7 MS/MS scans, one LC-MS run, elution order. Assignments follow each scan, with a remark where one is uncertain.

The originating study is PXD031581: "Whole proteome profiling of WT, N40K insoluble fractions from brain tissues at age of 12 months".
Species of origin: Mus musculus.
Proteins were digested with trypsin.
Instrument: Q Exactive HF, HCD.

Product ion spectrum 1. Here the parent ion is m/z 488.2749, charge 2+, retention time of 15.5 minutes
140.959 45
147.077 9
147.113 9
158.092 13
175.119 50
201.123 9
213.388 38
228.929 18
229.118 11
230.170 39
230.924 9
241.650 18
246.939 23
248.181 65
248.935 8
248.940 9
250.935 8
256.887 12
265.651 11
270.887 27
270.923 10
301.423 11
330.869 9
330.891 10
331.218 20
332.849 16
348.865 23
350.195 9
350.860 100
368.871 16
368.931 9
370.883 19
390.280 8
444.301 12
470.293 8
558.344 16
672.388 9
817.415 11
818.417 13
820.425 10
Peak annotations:
m/z 175.119: y1 +R
m/z 558.344: b4
m/z 672.388: b5 +N
m/z 158.092: y1-NH3
m/z 230.170: intact tag
Candidate sequences: {"[TMT6plex]-GGLTNER": 0.55}
Precursor neutral mass: 974.535 Da

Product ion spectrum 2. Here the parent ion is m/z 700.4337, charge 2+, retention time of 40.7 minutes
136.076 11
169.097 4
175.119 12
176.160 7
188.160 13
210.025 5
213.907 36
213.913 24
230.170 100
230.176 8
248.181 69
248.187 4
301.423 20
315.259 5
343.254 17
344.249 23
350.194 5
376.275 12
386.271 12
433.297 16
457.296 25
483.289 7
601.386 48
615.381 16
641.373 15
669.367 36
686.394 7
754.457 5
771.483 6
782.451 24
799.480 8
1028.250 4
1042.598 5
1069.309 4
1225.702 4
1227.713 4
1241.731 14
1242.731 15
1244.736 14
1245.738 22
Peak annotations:
m/z 376.275: y1 +K[TMT6plex]
m/z 433.297: y2 +G
m/z 601.386: y4 +PA
m/z 386.271: b1 +[TMT6plex]-R
m/z 686.394: b3 +NW
m/z 799.480: b4 +I
m/z 483.289: b2-NH3
m/z 669.367: b3-NH3
m/z 782.451: b4-NH3
m/z 771.483: a4
m/z 230.170: intact tag
Candidate sequences: {"[TMT6plex]-RNWIPAGK[TMT6plex]": 0.98}
Precursor neutral mass: 1398.853 Da

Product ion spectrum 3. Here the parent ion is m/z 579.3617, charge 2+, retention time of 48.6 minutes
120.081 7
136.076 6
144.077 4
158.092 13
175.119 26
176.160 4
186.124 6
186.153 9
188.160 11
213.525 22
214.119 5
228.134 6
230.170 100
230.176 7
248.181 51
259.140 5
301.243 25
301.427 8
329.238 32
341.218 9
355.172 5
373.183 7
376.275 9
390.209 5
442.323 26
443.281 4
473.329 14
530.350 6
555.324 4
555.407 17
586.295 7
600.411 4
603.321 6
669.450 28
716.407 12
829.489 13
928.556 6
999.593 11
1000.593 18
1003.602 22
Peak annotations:
m/z 175.119: y1 +R
m/z 390.209: y4 +GGT
m/z 603.321: y6 +NV
m/z 716.407: y7 +L
m/z 829.489: y8 +I
m/z 329.238: b1 +[TMT6plex]-V
m/z 442.323: b2 +I
m/z 555.407: b3 +L
m/z 669.450: b4 +N
m/z 158.092: y1-NH3
m/z 259.140: y2-NH3
m/z 373.183: y4-NH3
m/z 586.295: y6-NH3
m/z 301.243: a1
m/z 214.119: internal VGG
m/z 341.218: internal ILN
m/z 230.170: intact tag
Candidate sequences: {"[TMT6plex]-VILNVGGTR": 0.90}
Precursor neutral mass: 1156.709 Da

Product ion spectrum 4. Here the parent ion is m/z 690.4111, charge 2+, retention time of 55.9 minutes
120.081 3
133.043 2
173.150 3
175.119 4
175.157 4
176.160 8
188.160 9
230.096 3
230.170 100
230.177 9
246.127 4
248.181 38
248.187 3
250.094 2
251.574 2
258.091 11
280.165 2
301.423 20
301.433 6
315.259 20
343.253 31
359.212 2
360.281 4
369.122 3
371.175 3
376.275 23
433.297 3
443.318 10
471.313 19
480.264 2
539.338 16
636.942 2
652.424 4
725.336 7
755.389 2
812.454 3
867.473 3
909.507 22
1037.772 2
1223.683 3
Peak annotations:
m/z 376.275: y1 +K[TMT6plex]
m/z 539.338: y2 +Y
m/z 652.424: y3 +L
m/z 812.454: y4 +C[Carbamidomethyl]
m/z 909.507: y5 +P
m/z 343.253: b1 +[TMT6plex]-L
m/z 471.313: b2 +Q
m/z 315.259: a1
m/z 443.318: a2
m/z 371.175: internal PC[Carbamidomethyl]L
m/z 133.043: imm(C(cam))
m/z 230.170: intact tag
Candidate sequences: {"[TMT6plex]-LQPC[Carbamidomethyl]LYK[TMT6plex]": 0.95}
Precursor neutral mass: 1378.808 Da

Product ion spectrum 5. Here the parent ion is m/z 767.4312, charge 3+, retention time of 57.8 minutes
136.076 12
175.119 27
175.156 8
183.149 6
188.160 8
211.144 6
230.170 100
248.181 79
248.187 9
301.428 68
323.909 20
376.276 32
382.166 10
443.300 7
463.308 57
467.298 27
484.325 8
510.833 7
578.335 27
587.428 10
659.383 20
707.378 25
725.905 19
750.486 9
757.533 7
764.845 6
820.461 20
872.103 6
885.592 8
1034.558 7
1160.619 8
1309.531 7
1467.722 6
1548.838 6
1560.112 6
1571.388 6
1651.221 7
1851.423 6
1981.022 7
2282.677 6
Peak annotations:
m/z 376.276: y1 +K[TMT6plex]
m/z 463.308: y2 +S
m/z 578.335: y3 +D
m/z 707.378: y4 +E
m/z 820.461: y5 +L
m/z 1034.558: y7 +DV
m/z 587.428: b1 +[TMT6plex]-K[TMT6plex]
m/z 757.533: b3 +VA
m/z 885.592: b4 +Q
m/z 443.300: b4^2+
m/z 136.076: imm(Y)
m/z 230.170: intact tag
Candidate sequences: {"[TMT6plex]-K[TMT6plex]VAQYM[Oxidation]ADVLEDSK[TMT6plex]": 0.99}
Precursor neutral mass: 2299.272 Da

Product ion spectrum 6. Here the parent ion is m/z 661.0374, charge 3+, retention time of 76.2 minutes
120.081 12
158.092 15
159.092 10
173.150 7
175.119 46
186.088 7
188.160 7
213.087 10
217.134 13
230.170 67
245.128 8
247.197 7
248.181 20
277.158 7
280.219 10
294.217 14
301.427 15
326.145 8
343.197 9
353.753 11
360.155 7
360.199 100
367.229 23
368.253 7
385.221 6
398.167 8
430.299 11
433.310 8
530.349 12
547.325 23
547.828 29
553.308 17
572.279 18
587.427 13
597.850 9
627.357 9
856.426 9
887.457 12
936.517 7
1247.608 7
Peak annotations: nothing assigned
Candidate sequences: not identified
Precursor neutral mass: 1980.090 Da

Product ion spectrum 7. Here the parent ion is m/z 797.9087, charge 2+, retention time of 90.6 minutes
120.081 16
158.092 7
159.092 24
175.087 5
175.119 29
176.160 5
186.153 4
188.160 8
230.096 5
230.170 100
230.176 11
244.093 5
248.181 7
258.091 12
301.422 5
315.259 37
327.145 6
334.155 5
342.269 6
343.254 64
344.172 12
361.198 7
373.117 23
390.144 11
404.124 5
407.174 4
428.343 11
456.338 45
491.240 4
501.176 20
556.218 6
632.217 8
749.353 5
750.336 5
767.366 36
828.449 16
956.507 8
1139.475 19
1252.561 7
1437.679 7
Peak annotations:
m/z 175.119: y1 +R
m/z 361.198: y2 +W
m/z 767.366: y5 +QMF
m/z 1139.475: y8 +PC[Carbamidomethyl]D
m/z 1252.561: y9 +L
m/z 343.254: b1 +[TMT6plex]-L
m/z 456.338: b2 +L
m/z 828.449: b5 +PC[Carbamidomethyl]D
m/z 956.507: b6 +Q
m/z 158.092: y1-NH3
m/z 344.172: y2-NH3
m/z 491.240: y3-NH3
m/z 750.336: y5-NH3
m/z 315.259: a1
m/z 428.343: a2
m/z 230.096: internal PC[Carbamidomethyl]-CO
m/z 244.093: internal DQ
m/z 258.091: internal PC[Carbamidomethyl]
m/z 334.155: internal FW
m/z 373.117: internal PC[Carbamidomethyl]D
m/z 404.124: internal C[Carbamidomethyl]DQ
m/z 407.174: internal QMF
m/z 501.176: internal PC[Carbamidomethyl]DQ
m/z 632.217: internal PC[Carbamidomethyl]DQM
m/z 120.081: imm(F)
m/z 159.092: imm(W)
m/z 230.170: intact tag
Candidate sequences: {"[TMT6plex]-LLPC[Carbamidomethyl]DQMFWR": 0.99}
Precursor neutral mass: 1593.803 Da